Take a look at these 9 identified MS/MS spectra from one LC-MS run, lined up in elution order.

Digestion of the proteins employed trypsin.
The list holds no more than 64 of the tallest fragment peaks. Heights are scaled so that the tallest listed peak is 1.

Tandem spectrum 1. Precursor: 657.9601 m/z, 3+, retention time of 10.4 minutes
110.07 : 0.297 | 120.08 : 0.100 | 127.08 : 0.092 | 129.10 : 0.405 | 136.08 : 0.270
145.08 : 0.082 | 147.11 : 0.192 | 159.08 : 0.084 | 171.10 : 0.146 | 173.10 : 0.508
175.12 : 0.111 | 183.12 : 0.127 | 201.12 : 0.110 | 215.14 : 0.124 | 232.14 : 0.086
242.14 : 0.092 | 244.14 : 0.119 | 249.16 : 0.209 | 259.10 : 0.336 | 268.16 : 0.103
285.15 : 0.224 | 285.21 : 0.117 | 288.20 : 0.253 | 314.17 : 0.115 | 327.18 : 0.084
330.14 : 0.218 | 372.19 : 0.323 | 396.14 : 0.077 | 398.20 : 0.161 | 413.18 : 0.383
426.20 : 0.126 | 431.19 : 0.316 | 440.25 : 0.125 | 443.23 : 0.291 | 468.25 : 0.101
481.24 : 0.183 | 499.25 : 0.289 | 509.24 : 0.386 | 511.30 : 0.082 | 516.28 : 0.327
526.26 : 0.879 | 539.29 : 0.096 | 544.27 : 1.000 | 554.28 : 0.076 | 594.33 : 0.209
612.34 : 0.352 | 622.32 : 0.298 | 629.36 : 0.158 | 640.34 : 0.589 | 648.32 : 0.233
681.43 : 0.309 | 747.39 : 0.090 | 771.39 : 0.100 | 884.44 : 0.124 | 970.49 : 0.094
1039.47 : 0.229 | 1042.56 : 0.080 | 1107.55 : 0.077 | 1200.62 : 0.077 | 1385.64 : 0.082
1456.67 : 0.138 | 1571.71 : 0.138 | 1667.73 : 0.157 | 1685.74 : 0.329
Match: DGLNDAYDHQAMGVHAEK picked at isotope +1 [85%]
Fragment matches:
H immonium 110.07
Y immonium 136.08
y10^2 554.28
y6 640.34
y7 771.39
y9 970.49
y10 1107.55
y12 1385.64
y13 1456.67
y14 1571.71
y15-H2O 1667.73
y15 1685.74

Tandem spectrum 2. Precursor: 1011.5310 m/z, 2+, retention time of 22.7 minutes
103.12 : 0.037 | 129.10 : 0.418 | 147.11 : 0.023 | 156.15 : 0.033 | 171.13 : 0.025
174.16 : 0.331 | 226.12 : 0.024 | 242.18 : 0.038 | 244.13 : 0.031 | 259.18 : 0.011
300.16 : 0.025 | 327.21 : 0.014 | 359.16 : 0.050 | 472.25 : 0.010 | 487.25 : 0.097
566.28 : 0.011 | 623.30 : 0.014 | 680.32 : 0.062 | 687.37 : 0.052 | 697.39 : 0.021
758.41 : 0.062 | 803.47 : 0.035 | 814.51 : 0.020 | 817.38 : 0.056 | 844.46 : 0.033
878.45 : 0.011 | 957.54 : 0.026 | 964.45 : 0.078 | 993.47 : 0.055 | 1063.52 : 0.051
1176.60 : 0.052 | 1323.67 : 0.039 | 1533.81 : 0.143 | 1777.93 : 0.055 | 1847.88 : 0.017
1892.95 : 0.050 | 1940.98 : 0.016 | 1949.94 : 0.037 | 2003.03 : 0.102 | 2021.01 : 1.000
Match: KDDKPLFLVFHGGSGSSTK picked at isotope +2 [99%]
Fragment matches:
y1-H2O 129.10
b2-H2O 226.12
b2 244.13
b3 359.16
b4 487.25
y6 566.28
y7 623.30
y8 680.32
b6 697.39
y15-H2O^2 758.41
y9 817.38
b7 844.46
b17-NH3^2 878.45
b8 957.54
y10 964.45
y11 1063.52
y12 1176.60
y13 1323.67
y15 1533.81

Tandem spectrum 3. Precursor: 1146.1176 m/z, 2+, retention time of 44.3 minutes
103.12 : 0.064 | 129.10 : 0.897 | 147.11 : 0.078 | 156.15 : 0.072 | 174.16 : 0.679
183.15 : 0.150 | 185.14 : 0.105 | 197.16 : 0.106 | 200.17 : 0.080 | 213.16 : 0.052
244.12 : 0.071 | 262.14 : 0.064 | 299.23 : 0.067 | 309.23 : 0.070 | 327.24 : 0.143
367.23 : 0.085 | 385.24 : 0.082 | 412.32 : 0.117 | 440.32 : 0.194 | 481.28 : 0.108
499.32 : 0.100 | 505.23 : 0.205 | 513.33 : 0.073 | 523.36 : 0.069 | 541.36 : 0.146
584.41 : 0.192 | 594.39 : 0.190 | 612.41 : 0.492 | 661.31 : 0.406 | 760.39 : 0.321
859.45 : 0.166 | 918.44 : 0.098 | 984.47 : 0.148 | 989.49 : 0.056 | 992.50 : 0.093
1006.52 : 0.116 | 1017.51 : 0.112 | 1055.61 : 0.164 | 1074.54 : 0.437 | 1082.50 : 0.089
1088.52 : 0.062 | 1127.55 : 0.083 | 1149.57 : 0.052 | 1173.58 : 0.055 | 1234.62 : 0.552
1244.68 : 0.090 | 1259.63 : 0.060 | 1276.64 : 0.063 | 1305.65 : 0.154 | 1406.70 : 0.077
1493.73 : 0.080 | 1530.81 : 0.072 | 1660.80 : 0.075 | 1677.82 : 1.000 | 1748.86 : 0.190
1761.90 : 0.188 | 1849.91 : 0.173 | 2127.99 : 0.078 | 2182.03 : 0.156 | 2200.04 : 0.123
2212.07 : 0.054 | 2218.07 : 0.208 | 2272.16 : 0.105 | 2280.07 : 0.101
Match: KVVITAPSSTAPMFVVGVNEDK picked at isotope +2 [99%]
Fragment matches:
y1-H2O 129.10
int VI 213.16
y2 262.14
b3-H2O 309.23
b3 327.24
int VITA 385.24
b4 440.32
y4 505.23
b5-H2O 523.36
b5 541.36
a6 584.41
b6-H2O 594.39
b6 612.41
y6 661.31
y7 760.39
y8 859.45
y9-NH3 989.49
y9 1006.52
b11 1055.61
y11 1234.62
y12 1305.65
y13 1406.70
y14 1493.73
y16-NH3 1660.80
y16 1677.82
y17 1748.86
y18 1849.91

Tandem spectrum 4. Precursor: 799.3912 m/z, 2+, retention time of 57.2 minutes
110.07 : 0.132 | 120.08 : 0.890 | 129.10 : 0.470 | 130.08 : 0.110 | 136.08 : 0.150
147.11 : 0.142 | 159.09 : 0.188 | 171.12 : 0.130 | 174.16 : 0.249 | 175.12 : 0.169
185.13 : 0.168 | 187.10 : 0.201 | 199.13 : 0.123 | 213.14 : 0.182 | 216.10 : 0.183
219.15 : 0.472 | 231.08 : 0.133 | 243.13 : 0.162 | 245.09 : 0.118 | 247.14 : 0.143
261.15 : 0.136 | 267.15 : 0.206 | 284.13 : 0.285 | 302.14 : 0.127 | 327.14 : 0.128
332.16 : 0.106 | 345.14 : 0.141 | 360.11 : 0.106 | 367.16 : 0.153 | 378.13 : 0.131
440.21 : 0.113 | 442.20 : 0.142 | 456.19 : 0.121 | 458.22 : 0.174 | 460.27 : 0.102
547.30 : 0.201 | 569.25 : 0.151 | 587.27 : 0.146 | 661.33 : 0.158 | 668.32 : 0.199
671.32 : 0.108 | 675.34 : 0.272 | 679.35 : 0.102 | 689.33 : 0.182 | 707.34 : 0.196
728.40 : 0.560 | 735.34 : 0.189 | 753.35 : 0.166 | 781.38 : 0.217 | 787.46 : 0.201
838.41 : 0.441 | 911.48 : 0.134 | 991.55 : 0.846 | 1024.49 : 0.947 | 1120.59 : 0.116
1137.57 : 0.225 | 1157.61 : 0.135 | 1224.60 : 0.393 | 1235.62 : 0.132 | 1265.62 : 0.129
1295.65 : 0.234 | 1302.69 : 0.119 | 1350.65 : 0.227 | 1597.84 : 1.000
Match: DSVASIWYSINGER picked at isotope +1 [99%]
Fragment matches:
Y immonium 136.08
W immonium 159.09
y1 175.12
b3-H2O 284.13
b3 302.14
b5-H2O 442.20
y6 675.34
y7 838.41
y8 1024.49
y9 1137.57
y10 1224.60
y11 1295.65

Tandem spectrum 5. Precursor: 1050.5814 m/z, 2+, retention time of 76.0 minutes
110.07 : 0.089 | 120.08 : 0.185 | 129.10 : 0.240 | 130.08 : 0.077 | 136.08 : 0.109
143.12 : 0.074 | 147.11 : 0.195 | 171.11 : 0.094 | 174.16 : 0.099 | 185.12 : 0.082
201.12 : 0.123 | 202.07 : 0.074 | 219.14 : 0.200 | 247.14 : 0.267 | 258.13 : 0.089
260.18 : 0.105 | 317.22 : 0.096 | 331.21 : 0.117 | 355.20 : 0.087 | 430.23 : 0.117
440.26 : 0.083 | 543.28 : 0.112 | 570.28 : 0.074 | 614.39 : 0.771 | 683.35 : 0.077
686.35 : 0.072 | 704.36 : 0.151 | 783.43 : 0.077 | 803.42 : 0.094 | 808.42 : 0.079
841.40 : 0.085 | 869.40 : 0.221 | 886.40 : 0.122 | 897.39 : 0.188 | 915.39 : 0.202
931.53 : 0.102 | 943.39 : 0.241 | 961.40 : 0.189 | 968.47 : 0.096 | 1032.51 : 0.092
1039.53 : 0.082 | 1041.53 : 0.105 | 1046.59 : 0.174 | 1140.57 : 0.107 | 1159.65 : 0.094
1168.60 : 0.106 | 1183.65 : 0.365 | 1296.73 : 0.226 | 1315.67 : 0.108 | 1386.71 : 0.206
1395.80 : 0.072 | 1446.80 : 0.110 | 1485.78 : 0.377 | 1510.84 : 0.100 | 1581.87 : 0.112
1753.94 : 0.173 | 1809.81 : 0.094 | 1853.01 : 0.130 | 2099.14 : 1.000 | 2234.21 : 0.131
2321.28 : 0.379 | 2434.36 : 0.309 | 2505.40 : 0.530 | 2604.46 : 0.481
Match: FVVTAADVIHDFAVPSLGIK picked at isotope +1 [99%]
Fragment matches:
H immonium 110.07
F immonium 120.08
y1-H2O 129.10
y1-NH3 130.08
y1 147.11
b2 247.14
y3 317.22
int AVPS 355.20
y6 614.39
b7-H2O 686.35
b7 704.36
b8 803.42
y10 1046.59
b11 1168.60
y11 1183.65
y12 1296.73
b12 1315.67
b13 1386.71
y13 1395.80
b14 1485.78
y14 1510.84
y15 1581.87
y17 1753.94
y18 1853.01

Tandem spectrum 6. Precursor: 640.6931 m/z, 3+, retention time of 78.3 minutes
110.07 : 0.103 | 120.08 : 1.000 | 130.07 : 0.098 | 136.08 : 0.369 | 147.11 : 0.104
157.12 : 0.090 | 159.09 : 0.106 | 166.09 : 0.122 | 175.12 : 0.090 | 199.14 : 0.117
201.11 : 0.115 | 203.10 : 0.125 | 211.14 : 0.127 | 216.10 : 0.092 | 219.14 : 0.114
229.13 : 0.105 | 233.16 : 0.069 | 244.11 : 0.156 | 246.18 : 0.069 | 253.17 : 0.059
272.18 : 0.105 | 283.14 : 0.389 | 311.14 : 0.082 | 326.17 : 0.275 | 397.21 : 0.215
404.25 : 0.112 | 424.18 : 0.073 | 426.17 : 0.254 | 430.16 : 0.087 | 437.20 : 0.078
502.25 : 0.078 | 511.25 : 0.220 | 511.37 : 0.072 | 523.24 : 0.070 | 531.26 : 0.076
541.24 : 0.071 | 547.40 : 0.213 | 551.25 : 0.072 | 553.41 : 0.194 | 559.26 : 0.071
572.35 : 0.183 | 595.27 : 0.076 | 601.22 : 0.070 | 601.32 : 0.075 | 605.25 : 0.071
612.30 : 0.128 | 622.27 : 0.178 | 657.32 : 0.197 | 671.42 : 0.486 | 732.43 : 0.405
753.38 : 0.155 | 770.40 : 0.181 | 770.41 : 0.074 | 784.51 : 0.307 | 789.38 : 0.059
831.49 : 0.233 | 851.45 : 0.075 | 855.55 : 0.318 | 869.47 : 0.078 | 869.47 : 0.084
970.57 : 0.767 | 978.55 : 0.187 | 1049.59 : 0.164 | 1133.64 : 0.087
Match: QVSNVEIVAFVSQIGSIK picked at isotope +2 [90%]
Fragment matches:
F immonium 120.08
y1 147.11
y4 404.25
b5-NH3 511.25
b6 657.32
y7 732.43
b7-NH3 753.38
b7 770.40
y8 831.49
b8-H2O 851.45
b8 869.47
y9 978.55
y10 1049.59

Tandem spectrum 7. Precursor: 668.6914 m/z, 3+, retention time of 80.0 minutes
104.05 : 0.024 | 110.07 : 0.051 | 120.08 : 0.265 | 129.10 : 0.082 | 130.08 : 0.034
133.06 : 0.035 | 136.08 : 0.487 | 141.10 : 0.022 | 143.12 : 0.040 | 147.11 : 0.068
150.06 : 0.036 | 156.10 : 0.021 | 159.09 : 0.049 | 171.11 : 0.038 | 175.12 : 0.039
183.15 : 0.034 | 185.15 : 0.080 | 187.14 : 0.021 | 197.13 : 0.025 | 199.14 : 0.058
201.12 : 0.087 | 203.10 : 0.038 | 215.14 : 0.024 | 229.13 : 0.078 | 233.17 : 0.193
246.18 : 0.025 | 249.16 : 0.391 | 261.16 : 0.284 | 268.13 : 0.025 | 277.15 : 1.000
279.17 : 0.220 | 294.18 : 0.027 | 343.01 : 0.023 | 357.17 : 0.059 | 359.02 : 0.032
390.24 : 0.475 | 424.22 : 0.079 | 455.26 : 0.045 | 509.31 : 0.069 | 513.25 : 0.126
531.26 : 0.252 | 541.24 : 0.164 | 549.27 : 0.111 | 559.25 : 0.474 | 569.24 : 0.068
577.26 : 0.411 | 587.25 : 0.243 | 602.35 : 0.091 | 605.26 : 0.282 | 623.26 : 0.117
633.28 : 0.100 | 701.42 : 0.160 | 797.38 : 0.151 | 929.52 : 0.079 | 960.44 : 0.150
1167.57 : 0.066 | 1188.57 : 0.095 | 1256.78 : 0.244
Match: KYNLDYYLDIVEQVVK picked at isotope +2 [90%]
Fragment matches:
y1-H2O 129.10
Y immonium 136.08
y1 147.11
y2 246.18
y5 602.35
y6 701.42
b6 797.38
y8 929.52
b7 960.44
b9 1188.57

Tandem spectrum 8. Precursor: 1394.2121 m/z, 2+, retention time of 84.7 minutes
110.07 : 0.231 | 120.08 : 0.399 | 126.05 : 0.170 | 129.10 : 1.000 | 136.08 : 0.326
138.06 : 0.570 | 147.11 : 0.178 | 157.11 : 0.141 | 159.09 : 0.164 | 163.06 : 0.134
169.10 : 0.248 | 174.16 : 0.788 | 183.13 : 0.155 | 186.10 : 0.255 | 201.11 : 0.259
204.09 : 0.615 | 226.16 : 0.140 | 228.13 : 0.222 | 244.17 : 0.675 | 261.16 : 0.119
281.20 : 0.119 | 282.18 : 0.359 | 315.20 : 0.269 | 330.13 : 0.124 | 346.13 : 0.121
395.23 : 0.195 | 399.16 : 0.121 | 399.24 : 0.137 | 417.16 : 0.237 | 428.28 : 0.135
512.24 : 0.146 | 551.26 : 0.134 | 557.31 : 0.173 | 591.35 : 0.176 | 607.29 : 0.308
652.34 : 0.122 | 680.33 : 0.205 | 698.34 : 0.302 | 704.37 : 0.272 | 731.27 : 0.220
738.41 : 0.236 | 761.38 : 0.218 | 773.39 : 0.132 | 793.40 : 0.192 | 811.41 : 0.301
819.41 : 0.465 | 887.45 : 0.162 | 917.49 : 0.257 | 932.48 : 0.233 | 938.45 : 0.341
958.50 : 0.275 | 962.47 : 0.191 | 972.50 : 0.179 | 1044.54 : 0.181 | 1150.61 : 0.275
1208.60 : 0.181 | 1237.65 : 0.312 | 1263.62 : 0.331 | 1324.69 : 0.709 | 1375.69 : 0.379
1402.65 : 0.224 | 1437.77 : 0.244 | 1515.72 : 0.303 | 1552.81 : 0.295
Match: LSEEAPALFQFDISSGNLQFYLAPK picked at isotope +2 [99%]
Fragment matches:
F immonium 120.08
y1-H2O 129.10
Y immonium 136.08
y1 147.11
y2-H2O 226.16
y2 244.17
int PAL 282.18
y3 315.20
int EEA 330.13
int SEE 346.13
int SEEA 417.16
y4 428.28
b5-H2O 512.24
int PALFQ 557.31
y5 591.35
b7-H2O 680.33
b7 698.34
y6 738.41
b8-H2O 793.40
b8 811.41
b9 958.50
y18^2 1044.54
y10 1150.61
y11 1237.65
y12 1324.69
y13 1437.77
y14 1552.81

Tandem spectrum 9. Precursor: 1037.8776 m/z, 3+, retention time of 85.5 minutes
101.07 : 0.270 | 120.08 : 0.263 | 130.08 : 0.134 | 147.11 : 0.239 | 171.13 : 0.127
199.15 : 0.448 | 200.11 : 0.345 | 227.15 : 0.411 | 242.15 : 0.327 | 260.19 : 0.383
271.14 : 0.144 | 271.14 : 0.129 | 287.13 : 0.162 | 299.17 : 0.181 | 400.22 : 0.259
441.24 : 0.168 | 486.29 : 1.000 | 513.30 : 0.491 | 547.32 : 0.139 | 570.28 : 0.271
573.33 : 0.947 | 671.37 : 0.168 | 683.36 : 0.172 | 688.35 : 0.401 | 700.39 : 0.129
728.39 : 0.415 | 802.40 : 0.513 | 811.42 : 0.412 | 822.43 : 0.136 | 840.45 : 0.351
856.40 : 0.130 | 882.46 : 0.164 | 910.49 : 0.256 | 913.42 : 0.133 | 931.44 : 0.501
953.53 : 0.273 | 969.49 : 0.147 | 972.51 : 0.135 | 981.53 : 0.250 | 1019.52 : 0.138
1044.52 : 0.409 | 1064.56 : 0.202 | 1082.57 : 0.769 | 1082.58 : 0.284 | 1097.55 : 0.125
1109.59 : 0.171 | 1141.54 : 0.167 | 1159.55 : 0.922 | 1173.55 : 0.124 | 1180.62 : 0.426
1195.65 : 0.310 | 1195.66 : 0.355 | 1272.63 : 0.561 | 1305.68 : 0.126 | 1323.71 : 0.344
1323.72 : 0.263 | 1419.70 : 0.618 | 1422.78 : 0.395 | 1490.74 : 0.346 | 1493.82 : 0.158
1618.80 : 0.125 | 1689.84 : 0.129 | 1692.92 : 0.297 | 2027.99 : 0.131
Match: ILSQAPTELELQVAQAFIDLENN(deam)SPELK [95%]
Fragment matches:
Q immonium 101.07
F immonium 120.08
y1-NH3 130.08
y1 147.11
int LQ 242.15
y2 260.19
int AQA 271.14
int SQA 287.13
int LSQA 400.22
y4 486.29
b5 513.30
int PTELE 570.28
y5 573.33
int PTELEL 683.36
y6 688.35
y7 802.40
b8-H2O 822.43
b8 840.45
y8-H2O 913.42
y8 931.44
b9 953.53
y9 1044.52
b10-H2O 1064.56
b10 1082.57
y10-H2O 1141.54
y10 1159.55
b11 1195.66
y11 1272.63
b12 1323.72
y12 1419.70
b13 1422.78
y13 1490.74
b14 1493.82
y14 1618.80
y15 1689.84
b16 1692.92